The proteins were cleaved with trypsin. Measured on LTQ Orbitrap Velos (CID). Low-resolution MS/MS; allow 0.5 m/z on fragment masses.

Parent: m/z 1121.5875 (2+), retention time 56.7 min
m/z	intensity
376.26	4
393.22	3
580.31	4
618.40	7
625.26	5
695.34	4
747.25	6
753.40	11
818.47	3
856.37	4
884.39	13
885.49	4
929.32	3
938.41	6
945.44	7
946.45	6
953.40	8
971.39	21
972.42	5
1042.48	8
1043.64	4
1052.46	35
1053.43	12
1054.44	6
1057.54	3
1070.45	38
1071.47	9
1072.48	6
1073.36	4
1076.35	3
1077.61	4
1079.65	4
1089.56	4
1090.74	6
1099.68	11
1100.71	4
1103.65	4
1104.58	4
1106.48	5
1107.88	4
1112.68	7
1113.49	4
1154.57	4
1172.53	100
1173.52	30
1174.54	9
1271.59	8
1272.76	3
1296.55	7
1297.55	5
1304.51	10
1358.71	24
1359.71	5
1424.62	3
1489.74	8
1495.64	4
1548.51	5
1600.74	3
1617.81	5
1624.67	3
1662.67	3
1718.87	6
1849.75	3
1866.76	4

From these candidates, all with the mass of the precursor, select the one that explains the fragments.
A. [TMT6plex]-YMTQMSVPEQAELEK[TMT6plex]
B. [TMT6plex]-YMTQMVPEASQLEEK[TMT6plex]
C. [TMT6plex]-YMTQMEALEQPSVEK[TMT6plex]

Option A, [TMT6plex]-YMTQMSVPEQAELEK[TMT6plex]. Matches (b and y ions) = 23 for A, 13 for B and 12 for C.

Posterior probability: 0.99
What each peak is: y1+ (376.26), b1+ (393.22), y3+ (618.40), b3+ (625.26), y4+ (747.25), b4+ (753.40), y5+ (818.47), a5+ (856.37), b5+ (884.39), b5+ M+1 (885.49), y6+ (946.45), b6-H2O+ (953.40), b6+ (971.39), b6+ M+1 (972.42), a7+ (1042.48), b7-H2O+ (1052.46), y7-H2O+ (1057.54), b7+ (1070.45), b7+ M+1 (1071.47), prec-H2O++ (1112.68), y8-H2O+ (1154.57), y8+ (1172.53), y8+ M+1 (1173.52), y9+ (1271.59), y9+ M+1 (1272.76), b9+ (1296.55), b9+ M+1 (1297.55), y10+ (1358.71), y10+ M+1 (1359.71), b10+ (1424.62), y11+ (1489.74), b11+ (1495.64), y12-NH3+ (1600.74), y12+ (1617.81), b12+ (1624.67), y13+ (1718.87), b14+ (1866.76)